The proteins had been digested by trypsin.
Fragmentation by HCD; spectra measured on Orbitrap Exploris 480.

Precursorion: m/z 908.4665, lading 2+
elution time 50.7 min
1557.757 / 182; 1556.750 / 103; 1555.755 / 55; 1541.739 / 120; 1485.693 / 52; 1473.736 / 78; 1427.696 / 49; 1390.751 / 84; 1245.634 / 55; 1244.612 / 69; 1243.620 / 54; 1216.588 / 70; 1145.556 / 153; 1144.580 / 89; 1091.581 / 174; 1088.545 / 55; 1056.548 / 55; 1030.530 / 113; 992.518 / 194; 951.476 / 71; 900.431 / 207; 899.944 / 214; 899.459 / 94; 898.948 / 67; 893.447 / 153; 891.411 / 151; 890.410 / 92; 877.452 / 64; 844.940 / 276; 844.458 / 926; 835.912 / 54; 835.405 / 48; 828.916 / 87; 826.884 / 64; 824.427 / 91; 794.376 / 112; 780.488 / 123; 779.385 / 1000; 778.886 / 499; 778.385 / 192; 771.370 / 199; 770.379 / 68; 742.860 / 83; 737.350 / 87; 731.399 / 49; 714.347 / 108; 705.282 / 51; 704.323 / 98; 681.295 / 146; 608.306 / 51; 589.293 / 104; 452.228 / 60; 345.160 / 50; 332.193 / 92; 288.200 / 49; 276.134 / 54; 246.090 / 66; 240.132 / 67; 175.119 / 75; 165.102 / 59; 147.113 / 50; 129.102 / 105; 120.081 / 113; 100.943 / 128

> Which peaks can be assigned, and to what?
175.12	y1
452.23	y3
681.30	y6
731.40	y14 2+
794.38	y7
824.43	b9
835.91	y16-NH3 2+
844.46	y16 2+
893.45	y8
899.46	precursor-H2O 2+
899.94	precursor-NH3 2+
992.52	y9
1091.58	y10
1390.75	y13

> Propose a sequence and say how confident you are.
GAPEAGNKVVVIGGDNYR
Certainty: 90%
Likely co-fragmented peptide: NMVSEINPDKNSLGSRG, charge 2, m/z 909.44; its peaks: b2 246.09, b3 345.16, y10 1030.53, y11 1144.58, y14 1473.74